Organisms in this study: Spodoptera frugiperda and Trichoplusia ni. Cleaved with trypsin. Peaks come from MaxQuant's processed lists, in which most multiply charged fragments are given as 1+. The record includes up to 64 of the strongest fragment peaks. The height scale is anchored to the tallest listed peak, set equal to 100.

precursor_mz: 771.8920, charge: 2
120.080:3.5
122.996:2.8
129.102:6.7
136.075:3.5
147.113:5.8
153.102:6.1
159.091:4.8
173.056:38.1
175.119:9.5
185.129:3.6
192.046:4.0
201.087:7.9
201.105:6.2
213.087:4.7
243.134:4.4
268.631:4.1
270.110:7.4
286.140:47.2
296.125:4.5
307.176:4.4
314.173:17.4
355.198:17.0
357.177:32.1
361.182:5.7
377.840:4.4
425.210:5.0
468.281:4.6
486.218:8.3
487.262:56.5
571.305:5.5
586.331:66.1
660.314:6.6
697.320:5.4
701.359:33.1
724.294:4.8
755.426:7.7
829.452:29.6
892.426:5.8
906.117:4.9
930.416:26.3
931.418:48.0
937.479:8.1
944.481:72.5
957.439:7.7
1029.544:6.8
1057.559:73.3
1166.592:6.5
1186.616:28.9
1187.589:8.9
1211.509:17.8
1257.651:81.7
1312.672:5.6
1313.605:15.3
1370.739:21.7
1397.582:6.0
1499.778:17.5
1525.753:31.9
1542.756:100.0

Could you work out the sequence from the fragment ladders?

A precursor at m/z 771.8920 with charge 2+ means a neutral mass of 1541.769 Da.

y ions, from the C-terminus, starting at water plus a proton (19.018):
y1 175.119: +156.101 = R
y? 487.262: +312.143 = a gap (residues unknown)
y? 586.331: +99.069 = V
y? 701.359: +115.028 = D
y? 829.452: +128.093 = K
y? 944.481: +115.029 = D
y? 1057.559: +113.078 = L/I
y? 1186.616: +129.057 = E
y? 1257.651: +71.035 = A
y? 1370.739: +113.088 = L/I
The whole peptide (MH+) lies 172.04 above the last y ion, matching a gap that could be D + G

b-ion series, N-terminus onward, starting at 1.007 (a proton):
b? 173.056: +172.049 = a gap that could be D + G
b? 286.140: +113.084 = L/I
b? 357.177: +71.037 = A
b? 486.218: +129.041 = E

Result: {172.049}LAELDKDV{312.143}R, incomplete where a mass is shown. L stands for leucine or isoleucine, which have the same mass.

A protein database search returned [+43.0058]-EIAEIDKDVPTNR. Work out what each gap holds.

172.049: [+43.0058]-E, 172.048 by calculation
312.143: PTN, 312.143 by calculation
The whole peptide comes to 1541.769 Da, against 1541.769 measured.

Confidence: fairly high, 90%
Assigned peaks: 1257.651 y11; 1057.559 y9; 944.481 y8; 586.331 y5; 487.262 y4; 286.140 b2; 173.056 b1; 701.359 y6; 357.177 b3; 829.452 y7; 1186.616 y10; 1370.739 y12; 314.173 internal IAE; 175.119 y1; 486.218 b4; 201.087 internal AE; 243.134 internal EI; 185.129 internal IA